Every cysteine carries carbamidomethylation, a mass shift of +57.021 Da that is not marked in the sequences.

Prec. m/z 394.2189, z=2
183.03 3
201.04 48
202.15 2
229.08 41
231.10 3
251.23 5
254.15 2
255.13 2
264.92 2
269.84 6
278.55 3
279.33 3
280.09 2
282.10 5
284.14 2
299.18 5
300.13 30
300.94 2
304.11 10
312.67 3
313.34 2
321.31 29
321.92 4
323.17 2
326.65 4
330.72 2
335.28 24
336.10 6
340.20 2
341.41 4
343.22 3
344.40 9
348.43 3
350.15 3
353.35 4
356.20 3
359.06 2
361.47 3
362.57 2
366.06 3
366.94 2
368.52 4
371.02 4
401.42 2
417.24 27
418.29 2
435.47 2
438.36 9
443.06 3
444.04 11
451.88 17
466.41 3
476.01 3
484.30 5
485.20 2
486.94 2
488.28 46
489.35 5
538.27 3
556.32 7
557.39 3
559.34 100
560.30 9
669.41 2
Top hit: DLAALER
Posterior probability: 90%
Could also be: IDAAIER - 5%
The fragments do not clearly separate these candidates.
Monoisotopic mass: 786.4236 Da; Precursor error: -0.4 ppm; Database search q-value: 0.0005; Residues the ladder does not order: D1-L2, E6-R7
Fragment ions, assuming the first: 304.11 (y2), 417.24 (y3), 488.28 (y4), 559.34 (y5), 229.08 (b2), 300.13 (b3), 484.30 (b5), 282.10 (b3-H2O), 201.04 (a2), 418.29 (y3 iso1), 489.35 (y4 iso1), 560.30 (y5 iso1)

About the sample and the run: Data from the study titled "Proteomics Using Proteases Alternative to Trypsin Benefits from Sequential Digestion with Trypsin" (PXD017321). The sample material stems from Schizosaccharomyces pombe OY26. Tandem mass spectra were obtained on LTQ Orbitrap Elite by means of CID fragmentation. Fragment masses are of low resolution, good to about 0.5 m/z.